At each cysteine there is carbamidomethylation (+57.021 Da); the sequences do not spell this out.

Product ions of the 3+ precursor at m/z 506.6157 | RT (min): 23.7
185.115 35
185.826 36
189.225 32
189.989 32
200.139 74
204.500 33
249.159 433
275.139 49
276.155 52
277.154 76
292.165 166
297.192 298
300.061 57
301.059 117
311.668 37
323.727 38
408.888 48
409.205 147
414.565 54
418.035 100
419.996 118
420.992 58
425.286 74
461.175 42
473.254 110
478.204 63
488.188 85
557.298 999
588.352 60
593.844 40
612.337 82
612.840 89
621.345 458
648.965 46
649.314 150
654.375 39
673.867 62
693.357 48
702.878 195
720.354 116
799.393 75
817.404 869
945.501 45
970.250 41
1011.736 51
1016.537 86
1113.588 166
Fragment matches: y(2) = 276.16 | y(6) = 649.31 | y(7) = 720.35 | y(8) = 817.40 | y(8)^2+ = 409.21 | y(9) = 945.50 | y(9)^2+ = 473.25 | y(10) = 1016.54 | y(11) = 1113.59 | y(11)^2+ = 557.30 | y(12)^2+ = 621.35 | y(12)^3+ = 414.57 | y(13)^2+ = 702.88 | b(2) = 277.15 | y(8)-H2O = 799.39 | y(12)-H2O^2+ = 612.34 | b(12)-H2O^2+ = 612.84 | a(2) = 249.16 | int(AK) = 200.14 | int(YK) = 292.17 | int(KPA) = 297.19 | int(KPAK) = 425.29
Candidate: IYKPAKPATQSGEK
Match probability: 99%
Modifications: none; Molecular formula: C68H112N18O21; Calculated monoisotopic mass: 1516.8249 Da; Error: +0.2 ppm; Bonds covered: 9 of 13; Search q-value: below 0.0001; Taxon: Chaetomium thermophilum; Measured neutral mass: 1516.825 Da; Order not shown by the fragments: T9-G12, E13-K14

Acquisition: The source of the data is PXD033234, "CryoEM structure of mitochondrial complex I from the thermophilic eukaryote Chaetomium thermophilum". This one is from Thermochaetoides thermophila. Recorded for this sample: material: purified mitochondrial complex I. For digestion, trypsin was used. Peptides were fragmented with HCD and the spectra were recorded on Orbitrap Fusion Lumos.